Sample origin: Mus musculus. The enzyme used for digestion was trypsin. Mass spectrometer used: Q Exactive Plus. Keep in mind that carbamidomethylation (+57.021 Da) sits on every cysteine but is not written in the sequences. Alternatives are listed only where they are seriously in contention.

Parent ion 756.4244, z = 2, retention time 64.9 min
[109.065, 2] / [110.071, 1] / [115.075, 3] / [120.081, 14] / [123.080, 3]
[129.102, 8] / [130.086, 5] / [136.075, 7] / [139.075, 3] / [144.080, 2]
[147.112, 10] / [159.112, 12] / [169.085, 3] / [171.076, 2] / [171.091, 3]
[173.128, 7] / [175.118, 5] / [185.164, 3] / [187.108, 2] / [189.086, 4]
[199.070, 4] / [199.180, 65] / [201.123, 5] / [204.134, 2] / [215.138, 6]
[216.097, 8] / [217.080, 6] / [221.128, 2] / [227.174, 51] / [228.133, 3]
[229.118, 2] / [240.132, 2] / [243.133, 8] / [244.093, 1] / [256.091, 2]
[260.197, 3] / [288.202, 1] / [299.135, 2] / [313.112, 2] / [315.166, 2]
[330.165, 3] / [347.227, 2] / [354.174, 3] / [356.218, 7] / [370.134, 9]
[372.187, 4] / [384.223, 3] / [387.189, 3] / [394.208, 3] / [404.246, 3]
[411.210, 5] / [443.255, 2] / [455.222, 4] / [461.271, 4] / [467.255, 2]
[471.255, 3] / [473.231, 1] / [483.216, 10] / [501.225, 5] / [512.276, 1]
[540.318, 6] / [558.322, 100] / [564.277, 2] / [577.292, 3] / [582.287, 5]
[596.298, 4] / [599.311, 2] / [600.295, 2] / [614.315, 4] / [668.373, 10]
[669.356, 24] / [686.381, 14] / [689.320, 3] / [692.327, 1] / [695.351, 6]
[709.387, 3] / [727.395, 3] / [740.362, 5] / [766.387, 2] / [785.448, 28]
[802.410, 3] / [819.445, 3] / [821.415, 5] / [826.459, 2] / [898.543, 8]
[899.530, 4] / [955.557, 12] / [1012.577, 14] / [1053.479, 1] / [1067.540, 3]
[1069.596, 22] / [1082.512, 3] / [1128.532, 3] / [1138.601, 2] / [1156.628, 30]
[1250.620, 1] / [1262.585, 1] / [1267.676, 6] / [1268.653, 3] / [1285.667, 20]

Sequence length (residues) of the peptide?
16 residues long.

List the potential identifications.
* LLESGGGLVQPGGSLK (very high, 99%)

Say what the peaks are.
129.10,y1-H2O
130.09,y1-NH3
147.11,y1
173.13,int. SL-CO
189.09,int. ES-CO
199.07,int. ES-H2O
199.18,a2
201.12,int. SL
215.14,int. LE-CO
217.08,int. ES
227.17,b2
228.13,int. VQ
243.13,int. LE
260.20,y2
299.14,int. PGGS
315.17,int. GGSL
330.17,int. LES
347.23,y3
356.22,b3
384.22,y8-H2O^2
387.19,int. LESG
404.25,y4
443.26,b4
461.27,y5
540.32,y6-H2O
558.32,y6
596.30,b7-H2O
614.32,b7
668.37,y7-H2O
669.36,y7-NH3
686.38,y7
709.39,b8-H2O
727.40,b8
785.45,y8
826.46,b9
898.54,y9
955.56,y10
1012.58,y11
1069.60,y12
1156.63,y13
1268.65,y14-NH3
1285.67,y14

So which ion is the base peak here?
m/z 558.322 is labelled y6, which refers to the last 6 residues (PGGSLK), charge 1+.

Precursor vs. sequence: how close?
Error in ppm: -0.8 (calculated m/z 756.4250).

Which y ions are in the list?
y1, y2, y3, y4, y5, y6, y7, y8, y9, y10, y11, y12, y13 and y14.

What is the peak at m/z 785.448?
At m/z 785.448 the ion is y8, which denotes the last 8 residues (VQPGGSLK), charge 1+.